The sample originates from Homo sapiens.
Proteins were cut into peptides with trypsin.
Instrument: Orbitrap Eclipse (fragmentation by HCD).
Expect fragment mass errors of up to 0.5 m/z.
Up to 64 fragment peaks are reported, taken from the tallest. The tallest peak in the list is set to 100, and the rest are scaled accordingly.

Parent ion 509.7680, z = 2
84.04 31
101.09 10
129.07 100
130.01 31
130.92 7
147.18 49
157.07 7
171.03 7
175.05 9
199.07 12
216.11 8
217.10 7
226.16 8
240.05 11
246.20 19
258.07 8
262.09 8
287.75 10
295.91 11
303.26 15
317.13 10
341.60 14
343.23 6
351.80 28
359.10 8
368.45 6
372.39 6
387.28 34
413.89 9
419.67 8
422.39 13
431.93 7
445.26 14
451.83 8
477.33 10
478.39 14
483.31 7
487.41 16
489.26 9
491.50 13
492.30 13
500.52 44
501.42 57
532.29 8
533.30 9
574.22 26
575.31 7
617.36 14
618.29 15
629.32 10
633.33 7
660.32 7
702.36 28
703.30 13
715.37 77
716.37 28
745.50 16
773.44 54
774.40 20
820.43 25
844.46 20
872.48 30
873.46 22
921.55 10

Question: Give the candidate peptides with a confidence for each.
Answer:
  RSDSQQAVK (99%)

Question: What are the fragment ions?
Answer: 129.07: a_1, 147.18: y_1, 216.11: a_2, 226.16: b_2-H2O, 246.20: y_2, 317.13: y_3, 359.10: b_3, 387.28: b_7²⁺, 431.93: y_8²⁺, 445.26: y_4, 500.52: p-H2O²⁺, 574.22: b_5, 575.31: b_5 iso1, 660.32: y_6, 702.36: b_6, 703.30: b_6 iso1, 773.44: b_7, 774.40: b_7 iso1, 844.46: y_8-H2O or a_8, 872.48: b_8